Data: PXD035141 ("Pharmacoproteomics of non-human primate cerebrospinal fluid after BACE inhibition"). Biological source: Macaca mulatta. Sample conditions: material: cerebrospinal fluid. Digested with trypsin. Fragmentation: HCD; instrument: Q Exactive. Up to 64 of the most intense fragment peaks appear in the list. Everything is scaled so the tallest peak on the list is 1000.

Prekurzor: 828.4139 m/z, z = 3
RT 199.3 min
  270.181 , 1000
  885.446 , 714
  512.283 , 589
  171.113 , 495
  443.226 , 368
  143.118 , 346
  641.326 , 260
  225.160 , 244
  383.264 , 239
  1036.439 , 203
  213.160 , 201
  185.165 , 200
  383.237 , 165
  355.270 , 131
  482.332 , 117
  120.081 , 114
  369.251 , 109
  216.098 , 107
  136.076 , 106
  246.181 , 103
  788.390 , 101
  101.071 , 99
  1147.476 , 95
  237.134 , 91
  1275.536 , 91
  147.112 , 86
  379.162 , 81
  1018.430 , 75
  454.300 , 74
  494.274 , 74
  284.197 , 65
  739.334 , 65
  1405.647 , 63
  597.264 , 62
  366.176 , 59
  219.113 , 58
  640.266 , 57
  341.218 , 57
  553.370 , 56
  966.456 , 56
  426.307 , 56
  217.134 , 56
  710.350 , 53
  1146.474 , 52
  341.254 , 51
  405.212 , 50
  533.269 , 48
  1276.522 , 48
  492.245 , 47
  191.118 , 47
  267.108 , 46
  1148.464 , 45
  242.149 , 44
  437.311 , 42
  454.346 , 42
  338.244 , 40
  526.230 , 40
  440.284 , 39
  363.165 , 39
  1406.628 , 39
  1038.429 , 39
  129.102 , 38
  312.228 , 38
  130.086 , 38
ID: GLVLVAFSQYLQQC[Trioxidation]PFEEHVK (prob. 90%)
Molecular formula: C113H171N27O34S
Intensity explained: 84%
Residues the ladder does not order: G1-L2, F7-Y10, L11-Q13
What each peak is:
101.071 imm(Q)
120.081 imm(F)
129.102 y1-H2O
130.086 y1-NH3
136.076 imm(Y)
143.118 a2
147.112 y1
171.113 b2
185.165 internal LV-CO
191.118 internal AF-CO
213.160 internal LV
216.098 internal SQ
219.113 internal AF
237.134 internal HV
242.149 internal LQ
246.181 y2
267.108 internal EH
270.181 b3
284.197 internal LVA
312.228 internal VLV
355.270 a4
363.165 internal FSQ
366.176 internal EHV
379.162 internal SQY
383.237 y3
383.264 b4
405.212 internal QYL
443.226 y7²⁺
482.332 b5
492.245 internal SQYL
494.274 y4-H2O
512.283 y4
526.230 internal FSQY
533.269 internal QYLQ
553.370 b6
641.326 y5
788.390 y6
885.446 y7
1018.430 y8-H2O
1036.439 y8
1147.476 y9-NH3
1275.536 y10-NH3
1405.647 y11